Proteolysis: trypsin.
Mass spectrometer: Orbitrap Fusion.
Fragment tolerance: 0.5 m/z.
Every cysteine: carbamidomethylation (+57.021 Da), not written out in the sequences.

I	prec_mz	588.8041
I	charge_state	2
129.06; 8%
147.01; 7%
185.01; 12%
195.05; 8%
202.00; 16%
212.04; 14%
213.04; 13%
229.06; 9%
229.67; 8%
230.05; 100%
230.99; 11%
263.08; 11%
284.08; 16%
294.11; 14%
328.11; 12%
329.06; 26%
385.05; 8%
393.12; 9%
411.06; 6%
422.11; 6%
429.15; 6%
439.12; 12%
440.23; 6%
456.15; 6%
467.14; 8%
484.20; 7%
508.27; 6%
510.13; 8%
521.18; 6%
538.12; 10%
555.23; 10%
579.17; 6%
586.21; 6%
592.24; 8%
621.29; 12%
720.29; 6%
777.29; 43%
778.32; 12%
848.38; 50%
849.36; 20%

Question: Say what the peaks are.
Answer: y1 147.01, y2 294.11, y3 393.12, y5 621.29, y6 720.29, y7 777.29, y8 848.38, b2 230.05, b3 329.06, y1-H2O 129.06, b2-H2O 212.04, b5-H2O 439.12, b6-H2O 538.12, a2 202.00, a5 429.15, y7 13C 778.32, y8 13C 849.36

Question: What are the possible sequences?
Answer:
1. DNVAGVNNVFK [0.99]